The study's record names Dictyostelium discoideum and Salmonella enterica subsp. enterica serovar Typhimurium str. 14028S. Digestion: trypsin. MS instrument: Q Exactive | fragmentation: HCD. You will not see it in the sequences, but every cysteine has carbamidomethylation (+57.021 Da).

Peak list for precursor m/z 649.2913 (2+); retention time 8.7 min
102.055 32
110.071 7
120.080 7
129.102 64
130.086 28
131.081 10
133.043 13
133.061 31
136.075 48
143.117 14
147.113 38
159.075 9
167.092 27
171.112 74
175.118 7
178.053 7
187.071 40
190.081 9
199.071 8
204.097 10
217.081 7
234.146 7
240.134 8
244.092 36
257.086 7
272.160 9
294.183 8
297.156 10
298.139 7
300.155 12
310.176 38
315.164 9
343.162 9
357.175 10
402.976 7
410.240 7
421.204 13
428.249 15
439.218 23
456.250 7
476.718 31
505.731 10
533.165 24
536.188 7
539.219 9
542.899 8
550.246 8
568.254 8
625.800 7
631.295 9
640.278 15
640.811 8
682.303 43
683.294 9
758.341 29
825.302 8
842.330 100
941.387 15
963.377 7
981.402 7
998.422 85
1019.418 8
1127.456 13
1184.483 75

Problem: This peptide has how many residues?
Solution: The peptide has 11 residues.

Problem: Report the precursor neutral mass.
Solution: First m/z − 1.00728, then × 2: 1296.568 Da.

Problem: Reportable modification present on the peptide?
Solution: No, nothing to report.

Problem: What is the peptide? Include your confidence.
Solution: LGEGVCNEEYK 0.99

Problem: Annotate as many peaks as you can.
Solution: 147.113 (y1 +K), 310.176 (y2 +Y), 439.218 (y3 +E), 568.254 (y4 +E), 682.303 (y5 +N), 842.330 (y6 +C), 941.387 (y7 +V), 998.422 (y8 +G), 1127.456 (y9 +E), 1184.483 (y10 +G), 171.112 (b2 +LG), 300.155 (b3 +E), 357.175 (b4 +G), 456.250 (b5 +V), 129.102 (y1-H2O), 130.086 (y1-NH3), 421.204 (y3-H2O), 550.246 (y4-H2O), 825.302 (y6-NH3), 981.402 (y8-NH3), 143.117 (a2), 272.160 (a3), 428.249 (a5), 640.278 (prec-H2O 2+), 159.075 (internal GE-CO), 187.071 (internal GE), 244.092 (internal NE), 343.162 (internal GEGV), 533.165 (internal CNEE), 102.055 (imm E), 133.043 (imm C(cam)), 136.075 (imm Y)

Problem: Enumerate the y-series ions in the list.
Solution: y1, y2, y3, y4, y5, y6, y7, y8, y9 and y10.

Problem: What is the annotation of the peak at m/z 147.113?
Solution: The ion y1 gives the peak at m/z 147.113; it corresponds to the last residue (K), charge 1+.